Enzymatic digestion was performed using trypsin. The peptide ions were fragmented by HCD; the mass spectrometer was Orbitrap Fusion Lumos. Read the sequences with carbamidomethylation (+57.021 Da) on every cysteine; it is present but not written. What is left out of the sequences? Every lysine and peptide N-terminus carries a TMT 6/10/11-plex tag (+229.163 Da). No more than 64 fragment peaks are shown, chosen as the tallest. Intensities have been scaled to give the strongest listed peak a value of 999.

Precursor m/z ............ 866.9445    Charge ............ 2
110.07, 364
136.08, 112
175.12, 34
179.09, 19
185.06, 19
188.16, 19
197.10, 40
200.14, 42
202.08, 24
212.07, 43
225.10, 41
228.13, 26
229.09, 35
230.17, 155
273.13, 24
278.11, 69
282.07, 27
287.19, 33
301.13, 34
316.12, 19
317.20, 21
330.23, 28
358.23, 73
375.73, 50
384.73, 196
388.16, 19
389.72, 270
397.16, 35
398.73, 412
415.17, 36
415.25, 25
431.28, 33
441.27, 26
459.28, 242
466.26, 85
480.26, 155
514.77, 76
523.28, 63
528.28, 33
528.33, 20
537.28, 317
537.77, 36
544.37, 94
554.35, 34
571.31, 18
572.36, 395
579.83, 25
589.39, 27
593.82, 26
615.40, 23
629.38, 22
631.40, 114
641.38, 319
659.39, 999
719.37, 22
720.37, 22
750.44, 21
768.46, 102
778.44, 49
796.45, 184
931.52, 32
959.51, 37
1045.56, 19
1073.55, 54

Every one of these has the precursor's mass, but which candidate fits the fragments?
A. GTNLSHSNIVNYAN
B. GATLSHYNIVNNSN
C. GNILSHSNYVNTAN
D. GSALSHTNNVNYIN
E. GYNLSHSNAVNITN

B - GATLSHYNIVNNSN.

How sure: confident, 99%
Ion assignments:
110.07 → imm H
136.08 → imm Y
197.10 → SH-CO internal
200.14 → NI-CO internal
202.08 → y2-H2O
225.10 → SH internal
228.13 → NI internal
229.09 → NN internal
230.17 → intact tag
273.13 → HY-CO internal
278.11 → YN internal
287.19 → b1
301.13 → HY internal
316.12 → y3-H2O
330.23 → a2
358.23 → b2
388.16 → SHY internal
415.17 → HYN internal
431.28 → a3
441.27 → b3-H2O
459.28 → b3
480.26 → b7++
528.28 → b8-H2O++
537.28 → b8++
544.37 → a4
554.35 → b4-H2O
572.36 → b4
593.82 → b9++
631.40 → a5
641.38 → b5-H2O
659.39 → b5
768.46 → a6
778.44 → b6-H2O
796.45 → b6
931.52 → a7
959.51 → b7
1045.56 → a8
1073.55 → b8